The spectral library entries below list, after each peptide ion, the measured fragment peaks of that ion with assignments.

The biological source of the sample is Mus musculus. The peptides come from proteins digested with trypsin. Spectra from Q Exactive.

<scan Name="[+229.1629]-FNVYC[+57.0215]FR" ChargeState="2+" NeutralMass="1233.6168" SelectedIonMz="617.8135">
<msms>
  <ion mz="102.055" intensity="65"/>
  <ion mz="110.072" intensity="93"/>
  <ion mz="112.087" intensity="123" annotation="imm(R-17)"/>
  <ion mz="120.081" intensity="415" annotation="imm(F)"/>
  <ion mz="133.043" intensity="123" annotation="imm(C(cam))"/>
  <ion mz="136.076" intensity="293" annotation="imm(Y)"/>
  <ion mz="150.058" intensity="109"/>
  <ion mz="158.092" intensity="145" annotation="y1-17"/>
  <ion mz="173.149" intensity="60"/>
  <ion mz="175.119" intensity="570" annotation="y1"/>
  <ion mz="175.155" intensity="70"/>
  <ion mz="188.159" intensity="64"/>
  <ion mz="190.098" intensity="78"/>
  <ion mz="211.144" intensity="76"/>
  <ion mz="230.170" intensity="1000" annotation="intact tag"/>
  <ion mz="248.181" intensity="158"/>
  <ion mz="280.112" intensity="95"/>
  <ion mz="301.208" intensity="53"/>
  <ion mz="305.161" intensity="215" annotation="y2-17"/>
  <ion mz="308.692" intensity="82"/>
  <ion mz="322.186" intensity="68" annotation="y2"/>
  <ion mz="329.238" intensity="79"/>
  <ion mz="349.244" intensity="214" annotation="a1"/>
  <ion mz="376.276" intensity="470"/>
  <ion mz="377.239" intensity="476" annotation="b1"/>
  <ion mz="378.237" intensity="53"/>
  <ion mz="449.193" intensity="110"/>
  <ion mz="465.191" intensity="134" annotation="y3-17"/>
  <ion mz="491.280" intensity="213" annotation="b2"/>
  <ion mz="505.319" intensity="161"/>
  <ion mz="531.259" intensity="55"/>
  <ion mz="562.355" intensity="226" annotation="a3"/>
  <ion mz="572.309" intensity="219"/>
  <ion mz="576.356" intensity="195"/>
  <ion mz="585.853" intensity="235"/>
  <ion mz="590.350" intensity="483" annotation="b3"/>
  <ion mz="609.309" intensity="76" annotation="precursor-17^2+"/>
  <ion mz="609.804" intensity="96"/>
  <ion mz="621.344" intensity="140"/>
  <ion mz="622.358" intensity="59"/>
  <ion mz="645.277" intensity="134" annotation="y4"/>
  <ion mz="665.413" intensity="55"/>
  <ion mz="695.354" intensity="72"/>
  <ion mz="713.874" intensity="88"/>
  <ion mz="718.657" intensity="59"/>
  <ion mz="734.430" intensity="97"/>
  <ion mz="744.353" intensity="99" annotation="y5"/>
  <ion mz="753.412" intensity="422" annotation="b4"/>
  <ion mz="762.410" intensity="63"/>
  <ion mz="781.414" intensity="199"/>
  <ion mz="795.410" intensity="120"/>
  <ion mz="822.428" intensity="80"/>
  <ion mz="858.388" intensity="177" annotation="y6"/>
  <ion mz="859.497" intensity="416"/>
  <ion mz="860.486" intensity="138"/>
  <ion mz="885.447" intensity="87" annotation="a5"/>
  <ion mz="913.442" intensity="257" annotation="b5"/>
  <ion mz="939.854" intensity="67"/>
  <ion mz="1005.455" intensity="185"/>
  <ion mz="1060.480" intensity="94"/>
  <ion mz="1076.491" intensity="282"/>
  <ion mz="1077.499" intensity="676"/>
  <ion mz="1081.520" intensity="139"/>
  <ion mz="1163.580" intensity="86"/>
</msms>
</scan>
Match probability: 0.99

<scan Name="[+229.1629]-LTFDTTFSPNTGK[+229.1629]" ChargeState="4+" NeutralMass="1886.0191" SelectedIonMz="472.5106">
<msms>
  <ion mz="120.081" intensity="1000" annotation="imm(F)"/>
  <ion mz="133.086" intensity="76"/>
  <ion mz="157.125" intensity="132"/>
  <ion mz="162.091" intensity="51"/>
  <ion mz="167.082" intensity="75" annotation="internal-SP-18"/>
  <ion mz="171.077" intensity="54"/>
  <ion mz="184.109" intensity="52" annotation="internal-PN-28"/>
  <ion mz="185.092" intensity="123" annotation="internal-SP"/>
  <ion mz="199.071" intensity="82"/>
  <ion mz="212.103" intensity="309" annotation="internal-PN"/>
  <ion mz="221.128" intensity="123"/>
  <ion mz="230.171" intensity="337" annotation="intact tag"/>
  <ion mz="235.107" intensity="77" annotation="internal-FS"/>
  <ion mz="248.181" intensity="69"/>
  <ion mz="263.104" intensity="54" annotation="internal-FD"/>
  <ion mz="267.676" intensity="118" annotation="y3^2+"/>
  <ion mz="273.211" intensity="58"/>
  <ion mz="315.256" intensity="62" annotation="a1"/>
  <ion mz="315.692" intensity="102" annotation="y4-18^2+"/>
  <ion mz="343.255" intensity="285" annotation="b1"/>
  <ion mz="356.208" intensity="51"/>
  <ion mz="363.790" intensity="79"/>
  <ion mz="364.217" intensity="433" annotation="y5-18^2+"/>
  <ion mz="373.222" intensity="149" annotation="y5^2+"/>
  <ion mz="376.276" intensity="609" annotation="y1"/>
  <ion mz="381.797" intensity="61"/>
  <ion mz="399.226" intensity="91"/>
  <ion mz="400.274" intensity="78"/>
  <ion mz="407.733" intensity="125" annotation="y6-18^2+"/>
  <ion mz="408.186" intensity="76"/>
  <ion mz="408.729" intensity="80"/>
  <ion mz="409.184" intensity="57"/>
  <ion mz="413.265" intensity="176"/>
  <ion mz="426.179" intensity="130"/>
  <ion mz="426.291" intensity="124" annotation="b2-18"/>
  <ion mz="431.745" intensity="78"/>
  <ion mz="433.297" intensity="792" annotation="y2"/>
  <ion mz="436.740" intensity="114"/>
  <ion mz="438.777" intensity="74"/>
  <ion mz="444.302" intensity="558" annotation="b2"/>
  <ion mz="445.744" intensity="138"/>
  <ion mz="454.727" intensity="76"/>
  <ion mz="474.211" intensity="98"/>
  <ion mz="496.276" intensity="128"/>
  <ion mz="516.332" intensity="102" annotation="y3-18"/>
  <ion mz="534.345" intensity="322" annotation="y3"/>
  <ion mz="544.786" intensity="83"/>
  <ion mz="553.790" intensity="124"/>
  <ion mz="563.375" intensity="116" annotation="a3"/>
  <ion mz="591.371" intensity="288" annotation="b3"/>
  <ion mz="593.369" intensity="57"/>
  <ion mz="630.379" intensity="82" annotation="y4-18"/>
  <ion mz="631.364" intensity="102" annotation="y4-17"/>
  <ion mz="648.386" intensity="83" annotation="y4"/>
  <ion mz="706.397" intensity="599" annotation="b4"/>
  <ion mz="708.401" intensity="66"/>
  <ion mz="727.424" intensity="91" annotation="y5-18"/>
  <ion mz="728.420" intensity="124" annotation="y5-17"/>
  <ion mz="745.438" intensity="188" annotation="y5"/>
  <ion mz="789.434" intensity="60" annotation="b5-18"/>
  <ion mz="807.442" intensity="96" annotation="b5"/>
  <ion mz="822.396" intensity="76"/>
  <ion mz="890.476" intensity="75" annotation="b6-18"/>
  <ion mz="1651.817" intensity="65"/>
</msms>
</scan>
Match probability: 0.99

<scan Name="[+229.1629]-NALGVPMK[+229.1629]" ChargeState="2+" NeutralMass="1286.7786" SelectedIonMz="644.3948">
<msms>
  <ion mz="112.088" intensity="58"/>
  <ion mz="120.082" intensity="48"/>
  <ion mz="136.076" intensity="65"/>
  <ion mz="173.151" intensity="56"/>
  <ion mz="175.120" intensity="150"/>
  <ion mz="176.160" intensity="48"/>
  <ion mz="188.161" intensity="54"/>
  <ion mz="229.118" intensity="73"/>
  <ion mz="230.171" intensity="1000" annotation="intact tag"/>
  <ion mz="230.191" intensity="64"/>
  <ion mz="246.156" intensity="201"/>
  <ion mz="247.199" intensity="70"/>
  <ion mz="248.182" intensity="69"/>
  <ion mz="273.214" intensity="180"/>
  <ion mz="301.209" intensity="71"/>
  <ion mz="315.259" intensity="57"/>
  <ion mz="316.216" intensity="49" annotation="a1"/>
  <ion mz="343.258" intensity="47"/>
  <ion mz="344.215" intensity="284" annotation="b1"/>
  <ion mz="360.161" intensity="127"/>
  <ion mz="376.276" intensity="673" annotation="y1"/>
  <ion mz="376.320" intensity="57"/>
  <ion mz="387.259" intensity="114" annotation="a2"/>
  <ion mz="415.254" intensity="304" annotation="b2"/>
  <ion mz="473.307" intensity="47"/>
  <ion mz="522.762" intensity="56"/>
  <ion mz="528.333" intensity="243" annotation="b3"/>
  <ion mz="544.331" intensity="58"/>
  <ion mz="548.329" intensity="60"/>
  <ion mz="557.336" intensity="53"/>
  <ion mz="562.337" intensity="214"/>
  <ion mz="572.364" intensity="183"/>
  <ion mz="585.359" intensity="335" annotation="b4"/>
  <ion mz="600.362" intensity="47"/>
  <ion mz="601.390" intensity="275"/>
  <ion mz="604.371" intensity="941" annotation="y3"/>
  <ion mz="606.369" intensity="52"/>
  <ion mz="608.641" intensity="55"/>
  <ion mz="627.383" intensity="358"/>
  <ion mz="634.905" intensity="48"/>
  <ion mz="635.384" intensity="52" annotation="precursor-18^2+"/>
  <ion mz="635.885" intensity="161" annotation="precursor-17^2+"/>
  <ion mz="656.434" intensity="126" annotation="a5"/>
  <ion mz="661.314" intensity="319"/>
  <ion mz="684.426" intensity="508" annotation="b5"/>
  <ion mz="685.439" intensity="324"/>
  <ion mz="702.354" intensity="61"/>
  <ion mz="703.446" intensity="62" annotation="y4"/>
  <ion mz="714.474" intensity="49"/>
  <ion mz="718.429" intensity="245"/>
  <ion mz="760.464" intensity="172" annotation="y5"/>
  <ion mz="817.504" intensity="151"/>
  <ion mz="831.520" intensity="55"/>
  <ion mz="873.552" intensity="113" annotation="y6"/>
  <ion mz="944.588" intensity="106" annotation="y7"/>
  <ion mz="1042.572" intensity="48"/>
  <ion mz="1058.594" intensity="63"/>
  <ion mz="1128.697" intensity="87"/>
  <ion mz="1129.674" intensity="164"/>
  <ion mz="1130.658" intensity="325"/>
  <ion mz="1131.676" intensity="265"/>
  <ion mz="1132.684" intensity="269"/>
  <ion mz="1133.659" intensity="155"/>
  <ion mz="1134.684" intensity="101"/>
</msms>
</scan>
Match probability: 0.99

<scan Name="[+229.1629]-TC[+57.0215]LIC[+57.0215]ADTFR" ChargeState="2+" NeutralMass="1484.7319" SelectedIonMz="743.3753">
<msms>
  <ion mz="112.087" intensity="57" annotation="imm(R-17)"/>
  <ion mz="120.081" intensity="211" annotation="imm(F)"/>
  <ion mz="133.044" intensity="64" annotation="imm(C(cam))"/>
  <ion mz="158.093" intensity="116" annotation="y1-17"/>
  <ion mz="159.092" intensity="91"/>
  <ion mz="175.119" intensity="632" annotation="y1"/>
  <ion mz="175.157" intensity="78"/>
  <ion mz="188.160" intensity="91"/>
  <ion mz="190.097" intensity="59"/>
  <ion mz="221.129" intensity="54" annotation="internal-TF-28"/>
  <ion mz="230.171" intensity="672" annotation="intact tag"/>
  <ion mz="248.181" intensity="73"/>
  <ion mz="249.123" intensity="60" annotation="internal-TF"/>
  <ion mz="303.223" intensity="91" annotation="a1"/>
  <ion mz="305.162" intensity="114" annotation="y2-17"/>
  <ion mz="322.189" intensity="72" annotation="y2"/>
  <ion mz="331.219" intensity="219" annotation="b1"/>
  <ion mz="347.102" intensity="65" annotation="internal-C[+57.0215]AD"/>
  <ion mz="351.190" intensity="242"/>
  <ion mz="359.213" intensity="82"/>
  <ion mz="376.275" intensity="121"/>
  <ion mz="379.208" intensity="69"/>
  <ion mz="423.236" intensity="1000" annotation="y3"/>
  <ion mz="463.252" intensity="59" annotation="a2"/>
  <ion mz="463.309" intensity="98"/>
  <ion mz="491.250" intensity="143" annotation="b2"/>
  <ion mz="521.236" intensity="63" annotation="y4-17"/>
  <ion mz="576.339" intensity="125" annotation="a3"/>
  <ion mz="588.820" intensity="62"/>
  <ion mz="604.335" intensity="285" annotation="b3"/>
  <ion mz="618.267" intensity="82"/>
  <ion mz="619.273" intensity="335"/>
  <ion mz="622.291" intensity="58"/>
  <ion mz="623.283" intensity="89"/>
  <ion mz="649.372" intensity="57"/>
  <ion mz="689.418" intensity="88"/>
  <ion mz="698.371" intensity="94"/>
  <ion mz="710.426" intensity="84"/>
  <ion mz="712.365" intensity="206"/>
  <ion mz="717.419" intensity="412" annotation="b4"/>
  <ion mz="721.354" intensity="154"/>
  <ion mz="721.864" intensity="157"/>
  <ion mz="734.368" intensity="238" annotation="precursor-18^2+"/>
  <ion mz="769.329" intensity="125" annotation="y6"/>
  <ion mz="861.423" intensity="77"/>
  <ion mz="877.450" intensity="155" annotation="b5"/>
  <ion mz="882.415" intensity="92" annotation="y7"/>
  <ion mz="948.484" intensity="81" annotation="b6"/>
  <ion mz="992.466" intensity="53"/>
  <ion mz="995.509" intensity="59" annotation="y8"/>
  <ion mz="1022.475" intensity="65"/>
  <ion mz="1063.513" intensity="541" annotation="b7"/>
  <ion mz="1155.546" intensity="150"/>
  <ion mz="1156.527" intensity="96"/>
  <ion mz="1164.560" intensity="61" annotation="b8"/>
  <ion mz="1165.562" intensity="63" annotation="b8 isotope"/>
  <ion mz="1256.578" intensity="121"/>
  <ion mz="1311.587" intensity="88"/>
  <ion mz="1312.619" intensity="52"/>
  <ion mz="1326.618" intensity="70"/>
  <ion mz="1327.623" intensity="167"/>
  <ion mz="1328.621" intensity="474"/>
  <ion mz="1329.625" intensity="475"/>
  <ion mz="1332.616" intensity="123"/>
</msms>
</scan>
Match probability: 0.99